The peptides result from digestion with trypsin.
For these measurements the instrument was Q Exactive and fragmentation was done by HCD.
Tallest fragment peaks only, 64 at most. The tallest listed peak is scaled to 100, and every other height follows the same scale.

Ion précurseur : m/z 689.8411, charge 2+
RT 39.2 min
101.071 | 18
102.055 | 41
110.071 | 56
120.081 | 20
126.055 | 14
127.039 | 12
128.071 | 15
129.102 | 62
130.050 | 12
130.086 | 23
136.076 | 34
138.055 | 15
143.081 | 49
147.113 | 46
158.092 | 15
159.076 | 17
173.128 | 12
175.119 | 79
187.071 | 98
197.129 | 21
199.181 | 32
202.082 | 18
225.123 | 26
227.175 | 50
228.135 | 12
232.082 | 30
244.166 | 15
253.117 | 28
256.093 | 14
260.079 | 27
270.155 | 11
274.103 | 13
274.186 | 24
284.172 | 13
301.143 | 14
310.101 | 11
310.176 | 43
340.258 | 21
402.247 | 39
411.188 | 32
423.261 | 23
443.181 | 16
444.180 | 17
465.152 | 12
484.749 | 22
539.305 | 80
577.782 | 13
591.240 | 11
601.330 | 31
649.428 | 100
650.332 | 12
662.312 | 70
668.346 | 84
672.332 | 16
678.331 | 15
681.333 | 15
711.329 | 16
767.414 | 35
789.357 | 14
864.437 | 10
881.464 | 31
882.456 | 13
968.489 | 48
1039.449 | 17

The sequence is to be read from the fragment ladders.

With a charge of 2+, the precursor at m/z 689.8411 amounts to 1377.668 Da as a neutral molecule.

The y series is read from the C-terminus and starts from water plus a proton (19.018):
y1 175.119: +156.101 = R
y2 274.186: +99.067 = V
y3 402.247: +128.061 = Q
y4 539.305: +137.058 = H
y5 668.346: +129.041 = E
y6 767.414: +99.068 = V
y7 881.464: +114.050 = N
y8 968.489: +87.025 = S
Last y ion to whole peptide (MH+): 410.19 = residues left unassigned

For the b series, read from the N-terminus and start from a proton (1.007):
b? 225.123: +224.116 = residues left unassigned
b? 411.188: +186.065 = a gap that could be W, or A + D, or E + G
b? 711.329: +300.141 = a gap that could be H + Y, or N + W

These steps get as far as <224.116><186.065>SNVEHQVR, leaving the gaps open.

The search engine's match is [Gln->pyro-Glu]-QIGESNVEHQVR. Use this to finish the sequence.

[Gln->pyro-Glu]-QI accounts for the 224.116 gap (calc. 224.116).
GE accounts for the 186.065 gap (calc. 186.064).
Total: 1377.664 Da calculated, 1377.668 Da from the precursor.

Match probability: 99%
Fragment assignments:
  175.119 y1
  274.186 y2
  402.247 y3
  539.305 y4
  668.346 y5
  767.414 y6
  881.464 y7
  968.489 y8
  484.749 y8(2+)
  577.782 y10(2+)
  225.123 b2
  411.188 b4
  711.329 b7
  158.092 y1-17
  650.332 y5-18
  864.437 y7-17
  197.129 a2
  681.333 p-17(2+)
  256.093 int GES-18
  274.103 int GES
  101.071 imm(Q)
  102.055 imm(E)
  110.071 imm(H)